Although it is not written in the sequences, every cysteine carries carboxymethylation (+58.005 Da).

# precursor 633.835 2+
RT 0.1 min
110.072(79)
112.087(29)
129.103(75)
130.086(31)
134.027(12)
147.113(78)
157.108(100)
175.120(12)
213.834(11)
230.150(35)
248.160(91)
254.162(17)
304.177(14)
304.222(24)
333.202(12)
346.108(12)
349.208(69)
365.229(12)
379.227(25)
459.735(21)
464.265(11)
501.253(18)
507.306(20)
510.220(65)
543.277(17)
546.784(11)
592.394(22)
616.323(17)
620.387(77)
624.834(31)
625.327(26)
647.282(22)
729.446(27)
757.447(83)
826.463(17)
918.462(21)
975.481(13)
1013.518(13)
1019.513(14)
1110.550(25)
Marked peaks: y2+ at 248.160 | b7+ at 757.447 | imm(H) at 110.072 | y1+ at 147.113 | b6+ at 620.387 | y1-H2O+ at 129.103 | y3+ at 349.208 | y4+ at 510.220 | y2-H2O+ at 230.150 | p-H2O++ at 624.834 | y1-NH3+ at 130.086 | imm(R-NH3) at 112.087 | p-NH3++ at 625.327 | b7++ at 379.227 | a6+ at 592.394 | y5+ at 647.282 | b8++ at 459.735 | b8+ at 918.462 | b5+ at 507.306 | b9-H2O++ at 501.253 | b2+ at 254.162 | b9+ at 1019.513 | y9+ at 1013.518 | b3-H2O+ at 333.202 | y10-H2O++ at 546.784
Candidate peptides: {"RPPGVLHCTTK": 0.99}
Modifications: only the fixed ones; Calculated monoisotopic mass: 1265.6550 Da; Share of listed intensity explained: 75%; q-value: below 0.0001; Observed mass: 1265.655 Da; Order taken from the database: R1-P2, P3-V5

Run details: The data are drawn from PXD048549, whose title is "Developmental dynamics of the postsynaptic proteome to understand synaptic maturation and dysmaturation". The study covers Callithrix jacchus and Mus musculus. Recorded for this sample: health: normal; time: adult; extract: postsynaptic density fraction. Proteins were subjected to digestion with trypsin. Spectra from Q Exactive HF-X, fragmentation method HCD.